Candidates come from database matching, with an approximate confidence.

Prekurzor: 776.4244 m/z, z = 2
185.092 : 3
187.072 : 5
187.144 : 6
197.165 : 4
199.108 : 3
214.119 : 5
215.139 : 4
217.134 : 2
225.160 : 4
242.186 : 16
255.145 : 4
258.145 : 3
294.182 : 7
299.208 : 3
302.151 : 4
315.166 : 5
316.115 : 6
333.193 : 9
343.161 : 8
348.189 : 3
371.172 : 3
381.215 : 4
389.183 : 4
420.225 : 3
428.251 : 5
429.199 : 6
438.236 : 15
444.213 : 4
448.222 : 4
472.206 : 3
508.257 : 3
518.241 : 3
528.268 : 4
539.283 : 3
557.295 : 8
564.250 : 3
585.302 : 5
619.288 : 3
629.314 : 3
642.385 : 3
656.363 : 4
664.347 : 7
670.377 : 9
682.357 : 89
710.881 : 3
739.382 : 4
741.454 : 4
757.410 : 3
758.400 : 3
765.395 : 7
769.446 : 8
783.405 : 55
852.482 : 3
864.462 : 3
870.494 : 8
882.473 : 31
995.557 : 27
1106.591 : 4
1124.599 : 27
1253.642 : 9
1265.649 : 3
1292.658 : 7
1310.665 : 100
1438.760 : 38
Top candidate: LKGEELVTPFGSFK
Conf.: 0.99
Calculated monoisotopic mass: 1550.8344 Da
Explained intensity: 84%
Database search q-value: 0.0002
Neutral mass: 1550.834 Da
Order not shown by the fragments: F13-K14
Annotation: 187.07 internal-GE | 199.11 internal-TP | 225.16 b2-NH3 | 242.19 b2 | 294.18 y2 | 299.21 b3 | 302.15 internal-PFG | 315.17 internal-KGE | 316.12 internal-GEE | 381.22 y3 | 389.18 internal-PFGS | 420.23 y4-H2O | 428.25 b4 | 429.20 internal-GEEL | 438.24 y4 | 539.28 b5-H2O | 557.30 b5 | 585.30 y5 | 642.39 a6 | 664.35 y6-H2O | 670.38 b6 | 682.36 y6 | 710.88 y13-H2O²⁺ | 741.45 a7 | 765.40 y7-H2O | 769.45 b7 | 783.41 y7 | 852.48 b8-H2O | 864.46 y8-H2O | 870.49 b8 | 882.47 y8 | 995.56 y9 | 1106.59 y10-H2O | 1124.60 y10 | 1253.64 y11 | 1292.66 y12-H2O | 1310.67 y12 | 1438.76 y13

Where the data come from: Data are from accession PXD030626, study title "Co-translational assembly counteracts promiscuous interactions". Sample origin: Saccharomyces cerevisiae. Sample conditions: material: affinity pull-down eluate. Protease for the digest: trypsin. Data were collected on Orbitrap Fusion Lumos. Multiply charged fragments may be listed at their singly charged m/z, since the data were charge-deconvoluted.